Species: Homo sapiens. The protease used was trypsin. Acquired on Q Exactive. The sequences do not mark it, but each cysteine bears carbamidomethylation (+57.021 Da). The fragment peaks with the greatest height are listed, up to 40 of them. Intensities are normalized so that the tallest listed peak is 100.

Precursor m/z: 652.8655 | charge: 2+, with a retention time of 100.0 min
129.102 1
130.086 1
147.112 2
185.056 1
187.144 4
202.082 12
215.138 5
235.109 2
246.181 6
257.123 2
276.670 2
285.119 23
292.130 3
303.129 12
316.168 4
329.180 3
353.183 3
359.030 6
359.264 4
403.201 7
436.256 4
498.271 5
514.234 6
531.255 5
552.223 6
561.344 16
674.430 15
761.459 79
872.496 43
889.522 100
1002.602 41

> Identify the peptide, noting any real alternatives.
1) SNTIQSIMAIVK [firm]

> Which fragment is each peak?
147.112,y1
246.181,y2
359.264,y3
561.344,y5
674.430,y6
761.459,y7
889.522,y8
1002.602,y9
202.082,b2
303.129,b3
129.102,y1-H2O
130.086,y1-NH3
872.496,y8-NH3
436.256,y8-H2O++
185.056,b2-NH3
285.119,b3-H2O
187.144,internal TI-CO
215.138,internal TI
316.168,internal IMA
329.180,internal NTI
403.201,internal SIMA

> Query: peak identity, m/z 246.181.
At m/z 246.181 the ion is y2, which denotes the last 2 residues (VK), charge 1+.

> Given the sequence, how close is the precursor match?
From the calculated m/z, 652.8658, an error of -0.4 ppm follows.

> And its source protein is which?
Guanine nucleotide-binding protein G(i) subunit alpha-2 (GNAI2, P04899), residues 75 to 86.

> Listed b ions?
b2 and b3.